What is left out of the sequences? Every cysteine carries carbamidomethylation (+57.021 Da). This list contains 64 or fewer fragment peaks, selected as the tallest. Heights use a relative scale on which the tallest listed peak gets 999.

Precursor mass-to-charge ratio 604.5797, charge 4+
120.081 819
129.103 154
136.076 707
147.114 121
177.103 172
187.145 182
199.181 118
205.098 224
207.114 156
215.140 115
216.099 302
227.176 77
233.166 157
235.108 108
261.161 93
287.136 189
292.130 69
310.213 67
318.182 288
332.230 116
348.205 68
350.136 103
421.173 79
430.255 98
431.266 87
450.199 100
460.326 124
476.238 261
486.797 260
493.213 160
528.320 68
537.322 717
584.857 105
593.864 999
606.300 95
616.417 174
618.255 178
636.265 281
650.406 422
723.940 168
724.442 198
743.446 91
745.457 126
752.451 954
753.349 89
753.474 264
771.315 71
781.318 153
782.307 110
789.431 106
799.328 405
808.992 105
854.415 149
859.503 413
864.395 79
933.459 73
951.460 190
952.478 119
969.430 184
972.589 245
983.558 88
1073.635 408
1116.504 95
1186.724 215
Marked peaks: 147.114 = y1, 332.230 = y3, 460.326 = y4, 616.417 = y6, 745.457 = y7, 859.503 = y8, 430.255 = y8(2+), 972.589 = y9, 486.797 = y9(2+), 1073.635 = y10, 537.322 = y10(2+), 1186.724 = y11, 593.864 = y11(2+), 650.406 = y12(2+), 723.940 = y13(2+), 752.451 = y14(2+), 808.992 = y15(2+), 983.558 = y18(2+), 216.099 = b2, 287.136 = b3, 450.199 = b4, 636.265 = b6, 799.328 = b7, 969.430 = b9, 1116.504 = b10, 129.103 = y1-18, 528.320 = y10-18(2+), 584.857 = y11-18(2+), 743.446 = y14-18(2+), 618.255 = b6-18, 781.318 = b7-18, 782.307 = b7-17, 177.103 = GF-28 internal, 187.145 = LT-28 internal, 199.181 = IL-28 internal, 205.098 = GF internal, 207.114 = AY-28 internal, 215.140 = LT internal, 227.176 = IL internal, 233.166 = FI-28 internal, 235.108 = AY internal, 261.161 = FI internal, 318.182 = IGF internal, 350.136 = YAD internal, 421.173 = AYAD internal, 431.266 = IGFI internal, 120.081 = immonium F, 136.076 = immonium Y, 724.442 = y13(2+) 13C
Suggested sequence: SQAYADYIGFILTLNEGVKGKK [confident]
Modified residues: none; Mass error: +2.1 ppm; Cleavages seen: 17 of 21; Protein: Serine/threonine-protein phosphatase 2A activator (PTPA, Q15257); Position in protein: 42-63; Species: Homo sapiens; Residues the ladder does not order: S1-Q2, A5-D6, G17-V18, G20-K21

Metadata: Species sampled: Homo sapiens. Cleaved with trypsin. Fragmentation method: HCD.